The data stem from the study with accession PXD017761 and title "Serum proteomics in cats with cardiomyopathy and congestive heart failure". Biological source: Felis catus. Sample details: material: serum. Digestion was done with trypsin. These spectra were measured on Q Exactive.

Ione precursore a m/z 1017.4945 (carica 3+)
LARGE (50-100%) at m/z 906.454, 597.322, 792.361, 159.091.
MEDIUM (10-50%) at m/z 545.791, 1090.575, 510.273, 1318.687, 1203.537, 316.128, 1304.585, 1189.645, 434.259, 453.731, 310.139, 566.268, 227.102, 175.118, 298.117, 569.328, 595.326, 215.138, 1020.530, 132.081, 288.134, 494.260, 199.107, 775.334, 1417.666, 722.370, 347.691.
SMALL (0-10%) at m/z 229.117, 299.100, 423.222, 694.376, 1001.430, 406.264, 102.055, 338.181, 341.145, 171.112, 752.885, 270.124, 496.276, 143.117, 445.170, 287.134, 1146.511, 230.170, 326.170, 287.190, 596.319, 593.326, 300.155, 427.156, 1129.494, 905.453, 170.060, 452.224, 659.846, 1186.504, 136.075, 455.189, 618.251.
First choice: (tmt)-GFYPPDIAVEWEITGQPEPENNYR
Assignment confidence: confident
Modified residues: a TMT 6/10/11-plex tag on the N-terminus; Elemental formula: C137[13C]4H201N32[15N]O43; Monoisotopic mass: 3049.4661 Da; Precursor mass error: -1.4 ppm; Matched intensity: 80%; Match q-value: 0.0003; Protein's organism: Felis catus; Order not fixed by the main ion series: P5-D6, I7-A8, W11-E12, Q16-E18, P19-E20
Assignments: 175.12: y1; 338.18: y2; 452.22: y3; 566.27: y4; 792.36: y6; 1146.51: y9; 1203.54: y10; 1304.59: y11; 1417.67: y12; 287.19: b1; 434.26: b2; 597.32: b3; 694.38: b4; 906.45: b6; 1090.58: b8; 1189.65: b9; 1318.69: b10; 775.33: y6-NH3; 1001.43: y8-NH3; 1129.49: y9-NH3; 1186.50: y10-NH3; 406.26: a2; 569.33: a3; 143.12: internal AV-CO; 171.11: internal AV; 199.11: internal PE-CO; 215.14: internal IT; 227.10: internal PE; 229.12: internal DI; 287.13: internal TGQ; 288.13: internal EW-CO; 298.12: internal EW-H2O; 300.16: internal DIA; 310.14: internal PPD; 316.13: internal EW; 326.17: internal PDI; 341.15: internal PEN; 423.22: internal PPDI; 445.17: internal EWE; 455.19: internal PENN; 494.26: internal PPDIA; 496.28: internal PDIAV; 593.33: internal PPDIAV; 618.25: internal PENNY; 102.06: Imm-E; 136.08: Imm-Y; 159.09: Imm-W; 230.17: whole tag